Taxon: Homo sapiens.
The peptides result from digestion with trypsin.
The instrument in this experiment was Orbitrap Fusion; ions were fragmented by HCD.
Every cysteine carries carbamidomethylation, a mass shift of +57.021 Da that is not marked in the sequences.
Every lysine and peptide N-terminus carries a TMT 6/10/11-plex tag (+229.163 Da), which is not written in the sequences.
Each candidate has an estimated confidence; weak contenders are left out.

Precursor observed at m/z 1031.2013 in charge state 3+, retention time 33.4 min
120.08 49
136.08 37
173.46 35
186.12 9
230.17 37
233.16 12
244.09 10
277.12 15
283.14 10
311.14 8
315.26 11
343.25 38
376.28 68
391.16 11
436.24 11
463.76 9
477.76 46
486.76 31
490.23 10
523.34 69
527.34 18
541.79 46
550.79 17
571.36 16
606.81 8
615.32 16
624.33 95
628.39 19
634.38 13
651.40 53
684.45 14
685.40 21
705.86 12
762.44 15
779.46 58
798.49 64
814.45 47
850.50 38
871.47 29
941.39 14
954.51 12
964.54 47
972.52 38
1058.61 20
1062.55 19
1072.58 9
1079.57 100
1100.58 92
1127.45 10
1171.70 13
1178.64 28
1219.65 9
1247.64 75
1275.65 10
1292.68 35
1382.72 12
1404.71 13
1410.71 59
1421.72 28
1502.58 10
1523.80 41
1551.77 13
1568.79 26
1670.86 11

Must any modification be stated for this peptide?
No.

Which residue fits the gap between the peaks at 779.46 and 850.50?
Difference 71.04, in line with alanine (A) (residue mass 71.04).

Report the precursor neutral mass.
3090.582 Da, which is the difference m/z − 1.00728 multiplied by 3.

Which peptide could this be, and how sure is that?
LPSTGEGTQFYLFENVDNAQQFK (99%)

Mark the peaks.
1079.57,y7
1100.58,b9
1247.64,b10
523.34,y2
376.28,y1
1410.71,b11
779.46,y4
651.40,y3
120.08,imm(F)
814.45,b6
964.54,y6
1523.80,b12
343.25,b1
972.52,b8
850.50,y5
230.17,cleaved tag
136.08,imm(Y)
1292.68,y9
871.47,b7
1178.64,y8
1421.72,y10
1568.79,y11
685.40,b5
1062.55,y7-NH3
628.39,b4
527.34,b3
277.12,internal FE
762.44,y4-NH3
1404.71,y10-NH3
634.38,y3-NH3
1551.77,y11-NH3
954.51,b8-H2O
1382.72,a11
391.16,internal FEN
1670.86,b13
315.26,a1
283.14,internal FY-CO
1275.65,y9-NH3
490.23,internal FENV
244.09,internal EN
1072.58,a9
1219.65,a10
311.14,internal FY

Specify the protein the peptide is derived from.
Heme oxygenase 2 (HMOX2, P30519), residues 177 to 199.

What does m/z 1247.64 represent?
What appears at m/z 1247.64 is b10, namely the first 10 residues (LPSTGEGTQF), charge 1+.

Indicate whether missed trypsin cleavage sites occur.
No missed cleavages.